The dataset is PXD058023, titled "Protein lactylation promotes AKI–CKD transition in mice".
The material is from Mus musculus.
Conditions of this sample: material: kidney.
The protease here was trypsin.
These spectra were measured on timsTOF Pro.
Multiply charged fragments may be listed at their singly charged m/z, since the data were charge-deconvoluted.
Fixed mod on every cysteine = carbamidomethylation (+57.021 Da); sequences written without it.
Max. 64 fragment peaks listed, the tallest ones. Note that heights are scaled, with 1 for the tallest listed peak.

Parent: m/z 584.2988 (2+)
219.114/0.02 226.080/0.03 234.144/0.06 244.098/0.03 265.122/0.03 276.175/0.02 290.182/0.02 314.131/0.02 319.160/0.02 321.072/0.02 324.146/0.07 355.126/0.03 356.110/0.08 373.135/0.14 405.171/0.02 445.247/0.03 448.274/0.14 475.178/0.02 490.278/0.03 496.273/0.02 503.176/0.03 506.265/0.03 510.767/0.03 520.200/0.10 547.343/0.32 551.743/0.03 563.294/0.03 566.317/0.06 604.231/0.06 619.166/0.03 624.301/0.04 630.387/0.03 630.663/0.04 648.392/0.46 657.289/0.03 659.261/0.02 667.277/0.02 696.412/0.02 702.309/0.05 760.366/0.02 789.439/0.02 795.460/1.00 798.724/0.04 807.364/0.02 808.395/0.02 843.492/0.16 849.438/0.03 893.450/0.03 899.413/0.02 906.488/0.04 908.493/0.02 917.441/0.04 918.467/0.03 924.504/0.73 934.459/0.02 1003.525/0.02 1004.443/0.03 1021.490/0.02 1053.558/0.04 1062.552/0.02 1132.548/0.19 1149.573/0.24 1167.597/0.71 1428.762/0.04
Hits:
1) DQEFTVK[+86.0368]SK (probable)
Calculated monoisotopic mass: 1166.5819 Da | Mass error: +1.0 ppm | From protein: Filamin-A (Flna, Q8BTM8) | Measured neutral mass: 1166.583 Da
Fragment matches:
219.114/0.02(n/a) 226.080/0.03(b2-H2O) 234.144/0.06(y2) 244.098/0.03(n/a) 265.122/0.03(n/a) 276.175/0.02(n/a) 290.182/0.02(n/a) 314.131/0.02(n/a) 319.160/0.02(n/a) 321.072/0.02(n/a) 324.146/0.07(n/a) 355.126/0.03(b3-H2O) 356.110/0.08(b3-NH3) 373.135/0.14(b3) 405.171/0.02(n/a) 445.247/0.03(n/a) 448.274/0.14(y3) 475.178/0.02(n/a) 490.278/0.03(n/a) 496.273/0.02(n/a) 503.176/0.03(b4-NH3) 506.265/0.03(n/a) 510.767/0.03(n/a) 520.200/0.10(b4) 547.343/0.32(y4) 551.743/0.03(n/a) 563.294/0.03(n/a) 566.317/0.06(n/a) 604.231/0.06(b5-NH3) 619.166/0.03(n/a) 624.301/0.04(n/a) 630.387/0.03(y5-H2O) 630.663/0.04(n/a) 648.392/0.46(y5) 657.289/0.03(n/a) 659.261/0.02(n/a) 667.277/0.02(n/a) 696.412/0.02(n/a) 702.309/0.05(b6-H2O) 760.366/0.02(n/a) 789.439/0.02(n/a) 795.460/1.00(y6) 798.724/0.04(n/a) 807.364/0.02(n/a) 808.395/0.02(n/a) 843.492/0.16(n/a) 849.438/0.03(n/a) 893.450/0.03(n/a) 899.413/0.02(n/a) 906.488/0.04(y7-H2O) 908.493/0.02(n/a) 917.441/0.04(n/a) 918.467/0.03(n/a) 924.504/0.73(y7) 934.459/0.02(b7) 1003.525/0.02(n/a) 1004.443/0.03(b8-NH3) 1021.490/0.02(b8) 1053.558/0.04(n/a) 1062.552/0.02(n/a) 1132.548/0.19(n/a) 1149.573/0.24(n/a) 1167.597/0.71(n/a) 1428.762/0.04(n/a)